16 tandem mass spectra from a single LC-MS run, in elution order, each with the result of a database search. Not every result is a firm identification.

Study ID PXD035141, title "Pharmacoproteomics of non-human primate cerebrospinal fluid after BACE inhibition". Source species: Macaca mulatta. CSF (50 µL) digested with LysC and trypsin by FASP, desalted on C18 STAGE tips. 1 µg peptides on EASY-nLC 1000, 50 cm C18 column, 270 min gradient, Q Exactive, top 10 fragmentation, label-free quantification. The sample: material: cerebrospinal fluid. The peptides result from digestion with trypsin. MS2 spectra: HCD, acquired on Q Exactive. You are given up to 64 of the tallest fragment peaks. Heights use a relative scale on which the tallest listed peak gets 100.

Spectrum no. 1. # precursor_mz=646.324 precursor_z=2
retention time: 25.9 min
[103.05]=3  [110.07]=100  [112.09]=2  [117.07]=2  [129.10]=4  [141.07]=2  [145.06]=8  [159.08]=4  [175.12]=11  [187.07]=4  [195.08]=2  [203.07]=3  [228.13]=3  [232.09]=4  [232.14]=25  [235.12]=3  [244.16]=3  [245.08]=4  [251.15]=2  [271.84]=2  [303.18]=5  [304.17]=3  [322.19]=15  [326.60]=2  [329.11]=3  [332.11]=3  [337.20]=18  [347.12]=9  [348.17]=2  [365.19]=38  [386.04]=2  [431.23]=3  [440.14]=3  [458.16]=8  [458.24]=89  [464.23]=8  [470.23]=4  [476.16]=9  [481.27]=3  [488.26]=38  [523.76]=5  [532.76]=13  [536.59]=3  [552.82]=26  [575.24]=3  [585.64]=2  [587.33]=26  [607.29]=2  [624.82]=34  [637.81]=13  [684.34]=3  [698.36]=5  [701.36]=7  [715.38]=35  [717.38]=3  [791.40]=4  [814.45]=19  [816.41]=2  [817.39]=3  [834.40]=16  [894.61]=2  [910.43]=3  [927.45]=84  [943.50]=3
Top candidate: (+43.01)-ALHPEKDPEGR
Match probability: 0.65
Measured neutral mass: 1290.633 Da
Annotated peaks: 175.12 y1; 232.14 y2; 458.24 y4; 701.36 y6; 927.45 y8; 464.23 y8²⁺; 532.76 y9²⁺; 228.13 b2; 365.19 b3; 834.40 b7; 910.43 y8-NH3; 523.76 y9-H2O²⁺; 337.20 a3; 637.81 precursor-NH3²⁺; 159.08 EG-CO internal; 187.07 EG internal; 235.12 HP internal; 251.15 LH internal; 110.07 imm. H; 112.09 imm. R-NH3

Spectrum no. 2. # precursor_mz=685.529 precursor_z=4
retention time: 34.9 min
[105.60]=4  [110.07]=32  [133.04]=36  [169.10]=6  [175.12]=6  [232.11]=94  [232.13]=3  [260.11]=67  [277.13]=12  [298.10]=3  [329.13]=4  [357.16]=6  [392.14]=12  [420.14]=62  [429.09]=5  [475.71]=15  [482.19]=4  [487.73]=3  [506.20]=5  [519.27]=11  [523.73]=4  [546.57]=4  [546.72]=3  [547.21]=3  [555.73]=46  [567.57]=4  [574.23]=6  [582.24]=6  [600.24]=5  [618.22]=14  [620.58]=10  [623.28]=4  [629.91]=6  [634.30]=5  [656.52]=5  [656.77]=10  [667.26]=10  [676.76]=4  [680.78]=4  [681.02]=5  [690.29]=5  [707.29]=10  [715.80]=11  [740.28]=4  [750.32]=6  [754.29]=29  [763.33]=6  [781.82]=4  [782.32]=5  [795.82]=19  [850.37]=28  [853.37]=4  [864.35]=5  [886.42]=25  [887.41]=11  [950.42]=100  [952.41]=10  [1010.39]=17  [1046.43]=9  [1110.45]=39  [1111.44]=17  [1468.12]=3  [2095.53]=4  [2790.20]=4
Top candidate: DRC(+57.02)GEVRNEENAC(+57.02)HC(+57.02)SEDC(+57.02)LAR as its M+2 isotope
Match probability: 0.99
Molecular formula: C102H165N39O42S4; Cleavages seen: 11 of 21; Measured neutral mass: 2738.087 Da (M+2 peak)
Annotated peaks: 175.12 y1; 519.27 y4; 634.30 y5; 763.33 y6; 850.37 y7; 1010.39 y8; 574.23 y9²⁺; 707.29 y17³⁺; 750.32 y18³⁺; 618.22 b5; 623.28 b10²⁺; 715.80 b12²⁺; 795.82 b13²⁺; 864.35 b14²⁺; 629.91 b15³⁺; 740.28 b18³⁺; 680.78 precursor-NH3⁴⁺; 110.07 imm. H; 133.04 imm. C(cam)

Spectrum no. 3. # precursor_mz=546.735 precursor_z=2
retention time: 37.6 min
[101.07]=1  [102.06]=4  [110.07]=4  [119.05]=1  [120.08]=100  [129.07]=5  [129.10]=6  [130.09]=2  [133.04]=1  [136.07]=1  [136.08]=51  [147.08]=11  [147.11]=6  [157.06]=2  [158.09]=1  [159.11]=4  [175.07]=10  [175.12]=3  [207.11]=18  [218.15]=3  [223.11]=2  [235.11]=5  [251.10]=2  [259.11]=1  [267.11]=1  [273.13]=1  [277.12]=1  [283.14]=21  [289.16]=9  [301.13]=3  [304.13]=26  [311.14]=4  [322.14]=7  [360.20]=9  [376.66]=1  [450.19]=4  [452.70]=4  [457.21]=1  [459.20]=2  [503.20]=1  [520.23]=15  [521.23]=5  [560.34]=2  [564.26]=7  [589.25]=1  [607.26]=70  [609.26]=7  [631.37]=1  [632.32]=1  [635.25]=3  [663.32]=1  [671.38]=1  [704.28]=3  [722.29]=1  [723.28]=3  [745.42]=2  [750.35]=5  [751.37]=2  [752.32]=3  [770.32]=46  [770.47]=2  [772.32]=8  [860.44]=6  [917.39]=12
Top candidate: SSFYSC(+57.02)AGGR as its M+1 isotope
Match probability: 0.99
Molecular formula: C45H66N14O16S; Cleavages seen: 7 of 9; Measured neutral mass: 1091.455 Da (M+1 peak)
Annotated peaks: 175.12 y1; 289.16 y3; 360.20 y4; 520.23 y5; 607.26 y6; 770.32 y7; 917.39 y8; 459.20 y8²⁺; 175.07 b2; 322.14 b3; 158.09 y1-NH3; 503.20 y5-NH3; 589.25 y6-H2O; 752.32 y7-H2O; 376.66 y7-H2O²⁺; 450.19 y8-H2O²⁺; 157.06 b2-H2O; 147.08 a2; 101.07 AG-CO internal; 129.07 AG internal; 207.11 SF-CO internal; 223.11 YS-CO internal; 235.11 SF internal; 251.10 YS internal; 283.14 FY-CO internal; 311.14 FY internal; 120.08 imm. F; 133.04 imm. C(cam); 136.08 imm. Y

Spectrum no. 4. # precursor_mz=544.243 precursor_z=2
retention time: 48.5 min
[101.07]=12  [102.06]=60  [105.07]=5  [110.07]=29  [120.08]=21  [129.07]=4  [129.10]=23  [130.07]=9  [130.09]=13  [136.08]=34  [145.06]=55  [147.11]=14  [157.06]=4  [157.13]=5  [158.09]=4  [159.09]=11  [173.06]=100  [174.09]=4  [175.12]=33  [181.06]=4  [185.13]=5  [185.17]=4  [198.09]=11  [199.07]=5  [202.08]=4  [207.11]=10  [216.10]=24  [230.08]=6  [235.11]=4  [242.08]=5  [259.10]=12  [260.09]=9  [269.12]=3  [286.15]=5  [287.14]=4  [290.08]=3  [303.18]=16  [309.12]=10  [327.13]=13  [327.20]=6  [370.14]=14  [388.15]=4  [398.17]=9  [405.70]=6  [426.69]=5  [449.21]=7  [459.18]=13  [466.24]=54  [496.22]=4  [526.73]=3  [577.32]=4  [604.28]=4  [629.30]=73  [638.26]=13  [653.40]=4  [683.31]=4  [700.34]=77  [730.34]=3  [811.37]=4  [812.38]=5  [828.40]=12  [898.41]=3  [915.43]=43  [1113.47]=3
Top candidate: (+43.01)-ESQAYYQR
Match probability: 0.90
Molecular formula: C46H66N14O17; Cleavages seen: 7 of 7; Measured neutral mass: 1086.471 Da
Annotated peaks: 175.12 y1; 303.18 y2; 466.24 y3; 629.30 y4; 700.34 y5; 828.40 y6; 915.43 y7; 173.06 b1; 260.09 b2; 388.15 b3; 459.18 b4; 158.09 y1-NH3; 286.15 y2-NH3; 449.21 y3-NH3; 683.31 y5-NH3; 811.37 y6-NH3; 898.41 y7-NH3; 242.08 b2-H2O; 370.14 b3-H2O; 145.06 a1; 198.09 SQ-H2O internal; 207.11 AY-CO internal; 216.10 SQ internal; 235.11 AY internal; 269.12 SQA-H2O internal; 287.14 SQA internal; 327.13 YY internal; 398.17 AYY internal; 101.07 imm. Q; 102.06 imm. E; 136.08 imm. Y

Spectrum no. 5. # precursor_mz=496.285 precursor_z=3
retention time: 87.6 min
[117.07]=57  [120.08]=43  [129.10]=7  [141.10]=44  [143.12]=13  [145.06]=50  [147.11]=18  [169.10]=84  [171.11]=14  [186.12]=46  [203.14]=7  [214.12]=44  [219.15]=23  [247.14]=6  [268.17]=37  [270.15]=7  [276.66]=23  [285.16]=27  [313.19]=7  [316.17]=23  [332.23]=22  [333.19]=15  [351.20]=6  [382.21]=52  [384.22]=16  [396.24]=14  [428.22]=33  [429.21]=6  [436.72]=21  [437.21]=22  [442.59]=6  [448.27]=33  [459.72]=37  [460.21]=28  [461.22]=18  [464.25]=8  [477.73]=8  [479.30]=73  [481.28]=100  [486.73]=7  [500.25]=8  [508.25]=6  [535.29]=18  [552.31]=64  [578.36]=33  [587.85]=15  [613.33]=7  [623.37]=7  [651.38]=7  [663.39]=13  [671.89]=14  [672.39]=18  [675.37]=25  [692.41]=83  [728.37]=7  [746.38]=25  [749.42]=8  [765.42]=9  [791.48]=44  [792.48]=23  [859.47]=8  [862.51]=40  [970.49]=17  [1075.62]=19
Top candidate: GSPAVNVAVNVFK(+57.02)K
Match probability: 0.85
Molecular formula: C67H111N19O19; Cleavages seen: 11 of 13; Measured neutral mass: 1485.833 Da
Annotated peaks: 147.11 y1; 332.23 y2; 479.30 y3; 578.36 y4; 692.41 y5; 791.48 y6; 396.24 y6²⁺; 862.51 y7; 1075.62 y9; 587.85 y10²⁺; 623.37 y11²⁺; 671.89 y12²⁺; 448.27 y12³⁺; 145.06 b2; 129.10 y1-H2O; 508.25 b6-H2O; 117.07 a2; 214.12 a3; 268.17 PAV internal; 285.16 AVN internal; 313.19 VNV internal; 382.21 PAVN internal; 384.22 AVNV internal; 481.28 PAVNV internal; 552.31 PAVNVA internal; 120.08 imm. F; 672.39 y12²⁺ M+1

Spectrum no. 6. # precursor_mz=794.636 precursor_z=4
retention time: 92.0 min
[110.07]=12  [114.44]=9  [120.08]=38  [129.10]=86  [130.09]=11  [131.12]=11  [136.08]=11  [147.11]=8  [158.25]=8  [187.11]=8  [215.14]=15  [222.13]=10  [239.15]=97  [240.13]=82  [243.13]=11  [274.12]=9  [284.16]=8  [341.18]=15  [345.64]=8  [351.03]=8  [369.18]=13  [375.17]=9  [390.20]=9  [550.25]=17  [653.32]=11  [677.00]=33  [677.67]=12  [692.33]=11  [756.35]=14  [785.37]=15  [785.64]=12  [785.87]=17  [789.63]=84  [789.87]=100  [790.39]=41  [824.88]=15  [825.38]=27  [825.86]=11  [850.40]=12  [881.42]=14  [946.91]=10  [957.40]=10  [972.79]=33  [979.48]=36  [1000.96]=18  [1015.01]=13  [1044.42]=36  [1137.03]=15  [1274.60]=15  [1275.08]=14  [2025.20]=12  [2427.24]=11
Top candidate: QKPDGVFQEDAPVIHQEMTGGFRNTNEK as its M+3 isotope
Match probability: 0.90
Molecular formula: C136H210N40O46S; Cleavages seen: 11 of 27; Measured neutral mass: 3174.515 Da (M+3 peak)
Annotated peaks: 147.11 y1; 390.20 y3; 692.33 y12²⁺; 756.35 y13²⁺; 824.88 y14²⁺; 550.25 y14³⁺; 881.42 y15²⁺; 979.48 y17²⁺; 653.32 y17³⁺; 1015.01 y18²⁺; 677.00 y18³⁺; 1137.03 y20²⁺; 1274.60 y22²⁺; 972.79 y26³⁺; 129.10 y1-H2O; 130.09 y1-NH3; 239.15 b2-H2O; 240.13 b2-NH3; 789.63 precursor-NH3⁴⁺; 341.18 KPD internal; 369.18 PDGV internal; 110.07 imm. H; 120.08 imm. F; 825.38 y14²⁺ M+1

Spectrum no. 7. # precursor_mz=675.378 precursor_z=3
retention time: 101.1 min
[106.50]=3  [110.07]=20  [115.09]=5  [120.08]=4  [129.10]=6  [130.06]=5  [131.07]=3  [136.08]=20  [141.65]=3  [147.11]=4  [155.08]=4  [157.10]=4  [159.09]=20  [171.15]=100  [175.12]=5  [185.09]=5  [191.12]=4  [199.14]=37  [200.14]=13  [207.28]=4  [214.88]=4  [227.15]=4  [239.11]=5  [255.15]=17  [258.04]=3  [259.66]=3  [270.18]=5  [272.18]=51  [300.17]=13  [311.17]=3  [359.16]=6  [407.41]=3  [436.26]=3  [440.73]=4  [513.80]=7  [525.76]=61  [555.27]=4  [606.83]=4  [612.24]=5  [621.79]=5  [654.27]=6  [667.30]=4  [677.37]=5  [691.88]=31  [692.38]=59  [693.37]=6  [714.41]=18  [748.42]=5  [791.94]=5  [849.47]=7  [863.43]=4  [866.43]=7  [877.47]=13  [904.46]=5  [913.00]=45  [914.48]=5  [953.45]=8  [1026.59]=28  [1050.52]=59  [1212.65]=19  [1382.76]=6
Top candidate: VVAGNSIGIGEPSKPSELLR as its M+1 isotope
Match probability: 0.90
Molecular formula: C88H151N25O29; Cleavages seen: 9 of 19; Measured neutral mass: 2023.112 Da (M+1 peak)
Annotated peaks: 175.12 y1; 714.41 y6; 1026.59 y9; 513.80 y9²⁺; 1212.65 y11; 606.83 y11²⁺; 1382.76 y13; 691.88 y13²⁺; 748.42 y14²⁺; 791.94 y15²⁺; 877.47 y17²⁺; 913.00 y18²⁺; 199.14 b2; 270.18 b3; 171.15 a2; 692.38 y13²⁺ M+1

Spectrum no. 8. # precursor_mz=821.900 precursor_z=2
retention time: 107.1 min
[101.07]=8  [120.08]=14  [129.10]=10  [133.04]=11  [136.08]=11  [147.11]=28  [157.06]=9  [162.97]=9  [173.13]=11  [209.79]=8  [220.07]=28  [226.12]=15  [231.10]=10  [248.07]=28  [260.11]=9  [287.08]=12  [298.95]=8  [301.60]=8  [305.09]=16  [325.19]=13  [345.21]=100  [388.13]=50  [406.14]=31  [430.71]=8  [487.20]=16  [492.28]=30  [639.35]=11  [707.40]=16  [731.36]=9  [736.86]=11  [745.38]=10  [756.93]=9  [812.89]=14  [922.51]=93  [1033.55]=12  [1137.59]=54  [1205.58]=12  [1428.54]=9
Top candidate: C(+57.02)SGTVSQPSVFFPTK as its M+1 isotope
Match probability: 0.99
Molecular formula: C73H112N18O23S; Cleavages seen: 9 of 14; Measured neutral mass: 1641.785 Da (M+1 peak)
Annotated peaks: 147.11 y1; 345.21 y3; 492.28 y4; 639.35 y5; 922.51 y8; 1137.59 y10; 248.07 b2; 305.09 b3; 406.14 b4; 129.10 y1-H2O; 1033.55 y9-NH3; 287.08 b3-H2O; 388.13 b4-H2O; 487.20 b5-H2O; 133.04 a1; 220.07 a2; 812.89 precursor-NH3²⁺; 226.12 QP internal; 101.07 imm. Q; 120.08 imm. F

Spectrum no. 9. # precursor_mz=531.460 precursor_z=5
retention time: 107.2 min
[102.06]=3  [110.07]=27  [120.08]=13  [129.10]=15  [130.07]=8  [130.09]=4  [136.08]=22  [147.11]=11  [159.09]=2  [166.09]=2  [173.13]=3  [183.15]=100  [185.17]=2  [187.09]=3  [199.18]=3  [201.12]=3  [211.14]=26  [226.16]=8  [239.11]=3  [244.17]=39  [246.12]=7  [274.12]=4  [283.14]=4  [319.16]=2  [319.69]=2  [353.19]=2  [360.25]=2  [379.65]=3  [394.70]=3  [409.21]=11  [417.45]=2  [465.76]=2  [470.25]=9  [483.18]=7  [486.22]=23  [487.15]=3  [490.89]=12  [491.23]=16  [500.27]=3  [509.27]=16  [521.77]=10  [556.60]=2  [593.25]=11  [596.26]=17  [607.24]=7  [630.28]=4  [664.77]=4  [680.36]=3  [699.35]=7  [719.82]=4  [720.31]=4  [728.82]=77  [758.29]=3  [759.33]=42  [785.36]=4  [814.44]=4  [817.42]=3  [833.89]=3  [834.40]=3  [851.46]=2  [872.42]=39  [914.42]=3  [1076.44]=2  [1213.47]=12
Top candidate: THEDLYIIPIPNC(+57.02)DRN(+0.98)GNFHPK as its M+2 isotope
Match probability: 0.85
Other candidates: THEDLYIIPIPN(+0.98)C(+57.02)DRNGNFHPK as its M+2 isotope (0.05)
Molecular formula: C117H175N33O36S; Cleavages seen: 11 of 21; Measured neutral mass: 2652.264 Da (M+2 peak)
Annotated peaks for the leading candidate: 147.11 y1; 244.17 y2; 699.35 y6; 728.82 y12²⁺; 486.22 y12³⁺; 785.36 y13²⁺; 833.89 y14²⁺; 239.11 b2; 483.18 b4; 596.26 b5; 759.33 b6; 872.42 b7; 129.10 y1-H2O; 130.09 y1-NH3; 226.16 y2-H2O; 719.82 y12-H2O²⁺; 720.31 y12-NH3²⁺; 183.15 IP-CO internal; 211.14 IP internal; 758.29 PNC(+57.02)DRN(+0.98) internal; 102.06 imm. E; 110.07 imm. H; 120.08 imm. F; 136.08 imm. Y

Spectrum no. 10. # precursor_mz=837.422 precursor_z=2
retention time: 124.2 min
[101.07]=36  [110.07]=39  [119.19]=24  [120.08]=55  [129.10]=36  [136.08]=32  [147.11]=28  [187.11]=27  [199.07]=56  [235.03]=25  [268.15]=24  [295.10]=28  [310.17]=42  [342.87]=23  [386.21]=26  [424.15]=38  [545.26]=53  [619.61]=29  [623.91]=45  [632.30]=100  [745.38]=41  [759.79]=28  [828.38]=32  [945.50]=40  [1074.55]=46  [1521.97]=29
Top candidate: SVN(+0.98)GQIESLISPDGTR
Match probability: 0.85
Molecular formula: C69H116N20O28; Cleavages seen: 6 of 15; Measured neutral mass: 1672.829 Da
Annotated peaks: 545.26 y5; 632.30 y6; 745.38 y7; 945.50 y9; 1074.55 y10; 187.11 b2; 101.07 imm. Q

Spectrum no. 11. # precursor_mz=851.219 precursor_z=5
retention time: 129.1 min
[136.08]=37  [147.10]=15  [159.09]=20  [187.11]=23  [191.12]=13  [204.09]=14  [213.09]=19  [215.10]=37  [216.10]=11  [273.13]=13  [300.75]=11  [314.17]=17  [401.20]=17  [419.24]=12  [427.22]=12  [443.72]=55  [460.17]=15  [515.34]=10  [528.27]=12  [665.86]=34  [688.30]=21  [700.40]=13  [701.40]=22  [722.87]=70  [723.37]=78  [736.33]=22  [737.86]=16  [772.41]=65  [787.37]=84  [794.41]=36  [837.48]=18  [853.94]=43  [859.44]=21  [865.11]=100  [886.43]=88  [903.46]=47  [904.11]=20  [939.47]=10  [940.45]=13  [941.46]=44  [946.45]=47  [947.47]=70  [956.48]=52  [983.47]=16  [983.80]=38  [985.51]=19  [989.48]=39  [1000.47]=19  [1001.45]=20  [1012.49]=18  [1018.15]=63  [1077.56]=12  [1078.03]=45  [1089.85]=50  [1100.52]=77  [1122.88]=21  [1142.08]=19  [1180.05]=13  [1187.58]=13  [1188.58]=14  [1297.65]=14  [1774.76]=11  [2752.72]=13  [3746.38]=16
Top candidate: TPEVTC(+57.02)VVVDVSQEDPDVKFN(+0.98)WYVNGAEVHHAQTKPR
Match probability: 0.80
Measured neutral mass: 4251.059 Da
Annotated peaks: 700.40 y6; 837.48 y7; 419.24 y7²⁺; 665.86 y12²⁺; 722.87 y13²⁺; 772.41 y14²⁺; 853.94 y15²⁺; 1078.03 y18²⁺; 1142.08 y19²⁺; 1297.65 y22²⁺; 989.48 y25³⁺; 1089.85 y28³⁺; 1122.88 y29³⁺; 427.22 b4; 528.27 b5; 688.30 b6; 787.37 b7; 886.43 b8; 985.51 b9; 1100.52 b10; 187.11 VS internal; 213.09 DP internal; 215.10 VD internal; 216.10 SQ internal; 314.17 VVD internal; 401.20 VDVS internal; 460.17 SQED internal; 136.08 imm. Y; 159.09 imm. W; 723.37 y13²⁺ M+1

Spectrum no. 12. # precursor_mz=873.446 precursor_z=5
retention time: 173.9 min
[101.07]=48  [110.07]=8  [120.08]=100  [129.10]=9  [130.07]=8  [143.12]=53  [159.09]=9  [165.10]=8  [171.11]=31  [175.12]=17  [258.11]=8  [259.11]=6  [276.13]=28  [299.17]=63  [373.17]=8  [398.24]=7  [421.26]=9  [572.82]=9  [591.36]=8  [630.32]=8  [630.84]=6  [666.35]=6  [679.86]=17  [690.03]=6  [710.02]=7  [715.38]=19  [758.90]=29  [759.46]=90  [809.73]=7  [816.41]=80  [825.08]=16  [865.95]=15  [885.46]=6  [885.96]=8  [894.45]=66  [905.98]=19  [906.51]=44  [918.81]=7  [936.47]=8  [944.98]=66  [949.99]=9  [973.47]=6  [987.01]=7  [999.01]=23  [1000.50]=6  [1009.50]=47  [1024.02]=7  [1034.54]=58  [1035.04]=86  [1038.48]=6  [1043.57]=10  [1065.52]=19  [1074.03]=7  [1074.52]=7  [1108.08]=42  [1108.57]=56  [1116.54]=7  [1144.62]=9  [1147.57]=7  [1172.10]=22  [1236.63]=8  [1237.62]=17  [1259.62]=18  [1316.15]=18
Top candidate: GLQVALEEFHKHPPVQWAFQETGVDSAVDTHFPAGIFVR as its M+3 isotope
Match probability: 0.98
Molecular formula: C202H295N53O56; Cleavages seen: 23 of 38; Measured neutral mass: 4362.194 Da (M+3 peak)
Annotated peaks: 175.12 y1; 421.26 y3; 591.36 y5; 759.46 y7; 906.51 y8; 1043.57 y9; 1144.62 y10; 572.82 y10²⁺; 630.32 y11²⁺; 679.86 y12²⁺; 715.38 y13²⁺; 758.90 y14²⁺; 816.41 y15²⁺; 865.95 y16²⁺; 894.45 y17²⁺; 944.98 y18²⁺; 1009.50 y19²⁺; 171.11 b2; 299.17 b3; 398.24 b4; 905.98 b16²⁺; 999.01 b17²⁺; 666.35 b17³⁺; 1034.54 b18²⁺; 690.03 b18³⁺; 1108.08 b19²⁺; 1172.10 b20²⁺; 1236.63 b21²⁺; 885.46 y17-H2O²⁺; 936.47 y18-NH3²⁺; 1000.50 y19-H2O²⁺; 143.12 a2; 258.11 QE internal; 276.13 FQ internal; 373.17 TGVD internal; 101.07 imm. Q; 110.07 imm. H; 120.08 imm. F; 159.09 imm. W; 885.96 y17-H2O²⁺ M+1; 1035.04 b18²⁺ M+1

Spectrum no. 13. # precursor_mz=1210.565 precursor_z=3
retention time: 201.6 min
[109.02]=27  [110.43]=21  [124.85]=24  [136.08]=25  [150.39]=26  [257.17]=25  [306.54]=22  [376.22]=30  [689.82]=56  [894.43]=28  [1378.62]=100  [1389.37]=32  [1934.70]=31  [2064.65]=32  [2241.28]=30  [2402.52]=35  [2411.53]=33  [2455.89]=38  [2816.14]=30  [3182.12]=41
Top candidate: YVLYPNNFQFQYDISSAAQPGC(+57.02)SVLDEAFQR as its M+2 isotope
Match probability: 0.15
Other candidates: YVLYPN(+0.98)NFQFQYDISSAAQPGC(+57.02)SVLDEAFQR as its M+1 isotope (0.15); YVLYPNN(+0.98)FQFQYDISSAAQPGC(+57.02)SVLDEAFQR as its M+1 isotope (0.15)
Measured neutral mass: 3628.673 Da (M+2 peak)
Annotated peaks for the leading candidate: 1378.62 y12; 689.82 y12²⁺; 376.22 b3; 136.08 imm. Y

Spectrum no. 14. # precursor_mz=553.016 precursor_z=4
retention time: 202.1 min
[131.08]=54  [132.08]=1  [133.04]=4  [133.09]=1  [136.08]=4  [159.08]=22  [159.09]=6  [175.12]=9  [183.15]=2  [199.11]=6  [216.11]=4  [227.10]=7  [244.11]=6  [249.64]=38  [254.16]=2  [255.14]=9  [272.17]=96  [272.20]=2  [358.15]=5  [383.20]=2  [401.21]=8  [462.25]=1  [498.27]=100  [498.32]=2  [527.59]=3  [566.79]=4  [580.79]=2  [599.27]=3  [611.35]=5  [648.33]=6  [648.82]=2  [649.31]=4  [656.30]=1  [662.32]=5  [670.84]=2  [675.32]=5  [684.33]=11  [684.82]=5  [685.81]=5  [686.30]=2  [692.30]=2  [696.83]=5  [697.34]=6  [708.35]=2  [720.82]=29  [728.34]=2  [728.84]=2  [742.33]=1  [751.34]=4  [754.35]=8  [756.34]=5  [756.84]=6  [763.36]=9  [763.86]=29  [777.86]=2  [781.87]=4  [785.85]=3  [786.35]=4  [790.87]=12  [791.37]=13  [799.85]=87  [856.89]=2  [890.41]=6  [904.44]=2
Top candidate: SAGWNIPIGLLYC(+57.02)DLPEPR + a calcium ion in place of two protons (+37.947 Da) (site open)
Match probability: 0.90
Measured neutral mass: 2208.035 Da
Annotated peaks: 175.12 y1; 272.17 y2; 401.21 y3; 498.27 y4; 249.64 y4²⁺; 611.35 y5; 685.81 y11²⁺; 790.87 y13²⁺; 904.44 y15²⁺; 159.08 b2; 254.16 y2-H2O; 255.14 y2-NH3; 383.20 y3-H2O; 781.87 y13-H2O²⁺; 708.35 b7-H2O; 131.08 a2; 199.11 PE-CO internal; 216.11 GW-CO internal; 227.10 PE internal; 244.11 GW internal; 358.15 GWN internal; 133.04 imm. C(cam); 136.08 imm. Y; 159.09 imm. W; 791.37 y13²⁺ M+1

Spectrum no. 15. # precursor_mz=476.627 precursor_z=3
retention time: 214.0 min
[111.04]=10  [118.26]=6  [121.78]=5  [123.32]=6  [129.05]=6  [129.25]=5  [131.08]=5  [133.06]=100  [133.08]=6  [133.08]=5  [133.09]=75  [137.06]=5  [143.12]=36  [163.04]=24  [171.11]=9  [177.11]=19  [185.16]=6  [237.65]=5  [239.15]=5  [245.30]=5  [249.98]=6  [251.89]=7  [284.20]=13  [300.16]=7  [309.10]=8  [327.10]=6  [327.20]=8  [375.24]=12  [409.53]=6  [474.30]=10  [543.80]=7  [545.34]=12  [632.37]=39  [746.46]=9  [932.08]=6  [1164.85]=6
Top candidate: GLLVGEILSAVLSR as its M+1 isotope
Match probability: 0.90
Molecular formula: C64H115N17O19; Cleavages seen: 6 of 13; Measured neutral mass: 1426.859 Da (M+1 peak)
Annotated peaks: 375.24 y3; 474.30 y4; 237.65 y4²⁺; 545.34 y5; 632.37 y6; 171.11 b2; 284.20 b3; 143.12 a2; 300.16 GEI internal

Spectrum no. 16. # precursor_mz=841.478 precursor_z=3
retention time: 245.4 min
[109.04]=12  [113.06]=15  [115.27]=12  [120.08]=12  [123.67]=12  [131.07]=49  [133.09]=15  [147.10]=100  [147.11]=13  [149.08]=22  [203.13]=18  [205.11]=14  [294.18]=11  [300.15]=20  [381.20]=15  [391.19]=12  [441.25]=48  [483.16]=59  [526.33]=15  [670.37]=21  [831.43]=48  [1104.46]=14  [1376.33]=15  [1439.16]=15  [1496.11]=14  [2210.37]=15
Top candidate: IADLLSGLDSPAILVLVNYIFFK as its M+1 isotope
Match probability: 0.85
Molecular formula: C122H193N25O32; Cleavages seen: 7 of 22; Measured neutral mass: 2521.412 Da (M+1 peak)
Annotated peaks: 147.11 y1; 294.18 y2; 441.25 y3; 831.43 y6; 300.15 b3; 526.33 b5; 670.37 b7; 391.19 NYI internal; 120.08 imm. F